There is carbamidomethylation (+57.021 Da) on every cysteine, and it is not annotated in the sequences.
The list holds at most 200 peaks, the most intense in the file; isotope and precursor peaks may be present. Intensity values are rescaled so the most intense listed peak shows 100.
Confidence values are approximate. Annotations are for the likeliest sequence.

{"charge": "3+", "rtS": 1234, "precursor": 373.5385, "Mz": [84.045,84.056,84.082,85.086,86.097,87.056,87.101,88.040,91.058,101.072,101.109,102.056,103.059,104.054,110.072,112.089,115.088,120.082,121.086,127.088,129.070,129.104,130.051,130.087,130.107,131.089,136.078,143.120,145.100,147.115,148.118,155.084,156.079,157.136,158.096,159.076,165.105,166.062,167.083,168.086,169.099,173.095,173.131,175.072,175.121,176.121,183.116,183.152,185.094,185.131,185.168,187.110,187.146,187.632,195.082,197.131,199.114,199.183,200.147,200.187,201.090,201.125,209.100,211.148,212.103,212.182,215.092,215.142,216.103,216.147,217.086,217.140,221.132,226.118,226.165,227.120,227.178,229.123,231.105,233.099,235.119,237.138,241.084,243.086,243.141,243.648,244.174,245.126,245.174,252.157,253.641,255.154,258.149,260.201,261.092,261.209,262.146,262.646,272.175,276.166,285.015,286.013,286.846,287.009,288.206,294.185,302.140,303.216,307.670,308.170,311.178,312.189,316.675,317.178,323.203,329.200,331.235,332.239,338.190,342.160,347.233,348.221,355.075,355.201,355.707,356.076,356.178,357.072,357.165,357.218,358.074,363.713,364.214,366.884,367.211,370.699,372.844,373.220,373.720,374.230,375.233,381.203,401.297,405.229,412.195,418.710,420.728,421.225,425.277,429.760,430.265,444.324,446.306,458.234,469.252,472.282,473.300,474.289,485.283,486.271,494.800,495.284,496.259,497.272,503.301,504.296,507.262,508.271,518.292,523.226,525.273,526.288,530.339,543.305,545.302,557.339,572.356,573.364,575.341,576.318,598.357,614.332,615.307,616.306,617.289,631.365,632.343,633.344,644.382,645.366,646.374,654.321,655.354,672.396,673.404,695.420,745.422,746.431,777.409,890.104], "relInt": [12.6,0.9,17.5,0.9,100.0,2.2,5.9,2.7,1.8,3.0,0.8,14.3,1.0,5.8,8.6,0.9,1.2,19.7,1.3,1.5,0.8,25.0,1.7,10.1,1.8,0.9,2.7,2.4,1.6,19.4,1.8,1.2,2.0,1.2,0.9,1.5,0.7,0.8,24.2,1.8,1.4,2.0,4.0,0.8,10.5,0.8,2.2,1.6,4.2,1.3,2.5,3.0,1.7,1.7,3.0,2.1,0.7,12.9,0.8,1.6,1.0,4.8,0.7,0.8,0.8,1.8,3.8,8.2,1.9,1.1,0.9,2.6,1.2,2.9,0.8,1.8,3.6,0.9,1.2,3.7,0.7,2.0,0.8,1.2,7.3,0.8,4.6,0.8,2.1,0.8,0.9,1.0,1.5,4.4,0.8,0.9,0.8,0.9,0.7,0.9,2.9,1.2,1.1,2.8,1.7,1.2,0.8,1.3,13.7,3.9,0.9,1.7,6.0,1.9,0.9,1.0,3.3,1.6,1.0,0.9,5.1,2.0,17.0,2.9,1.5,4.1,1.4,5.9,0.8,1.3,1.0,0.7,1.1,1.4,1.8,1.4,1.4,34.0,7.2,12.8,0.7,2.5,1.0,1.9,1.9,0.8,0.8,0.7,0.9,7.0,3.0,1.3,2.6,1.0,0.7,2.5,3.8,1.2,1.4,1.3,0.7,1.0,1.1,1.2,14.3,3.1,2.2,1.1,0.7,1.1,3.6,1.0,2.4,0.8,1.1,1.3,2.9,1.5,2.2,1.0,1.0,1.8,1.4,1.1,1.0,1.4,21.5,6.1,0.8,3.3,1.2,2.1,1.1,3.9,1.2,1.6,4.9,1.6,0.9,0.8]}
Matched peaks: {"86.097": "immonium L/I", "632.343": "y5", "84.082": "immonium K-NH3", "102.056": "a1", "503.301": "y4", "307.670": "y5-H2O^2+", "84.045": "immonium E-H2O", "175.121": "y1", "429.760": "y7^2+", "633.344": "y5 13C", "316.675": "y5^2+", "87.101": "immonium L/I 13C", "104.054": "immonium M", "745.422": "y6", "308.170": "y5-H2O^2+ 13C", "233.099": "a2", "430.265": "y7^2+ 13C", "317.178": "y5^2+ 13C", "614.332": "y5-H2O", "187.632": "y3^2+", "746.431": "y6 13C", "485.283": "y4-H2O", "615.307": "y5-NH3", "303.216": "y2", "486.271": "y4-NH3", "243.086": "b2-H2O", "616.306": "y5-NH3 13C", "364.214": "y6-H2O^2+", "495.284": "y8^2+", "103.059": "a1 13C", "158.096": "y1-NH3", "112.089": "immonium R-NH3", "85.086": "immonium K-NH3 13C", "101.109": "immonium K", "261.092": "b2", "252.157": "y4^2+", "469.252": "b4-H2O"}
Top hit: EMLLEEAKR
Confidence in the match: firm, 99%
Also possible: -
Chemical formula: C47H83N13O16S
Calculated mass: 1117.5801 Da
Share of listed intensity explained: 37%
Protein match: Laminin subunit beta-1 (LAMB1, P07942)
Protein positions: 1572-1580
Protein's organism: Homo sapiens
Observed mass: 1117.594 Da
Cleavage: one end was not made by the enzyme

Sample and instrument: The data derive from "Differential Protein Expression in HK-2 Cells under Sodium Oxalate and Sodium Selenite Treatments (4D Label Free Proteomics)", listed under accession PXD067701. organism=Homo sapiens. Sample conditions: strain: HK-2; material: cells. Proteins were subjected to digestion with trypsin. The instrument in this experiment was Q Exactive; ions were fragmented by HCD.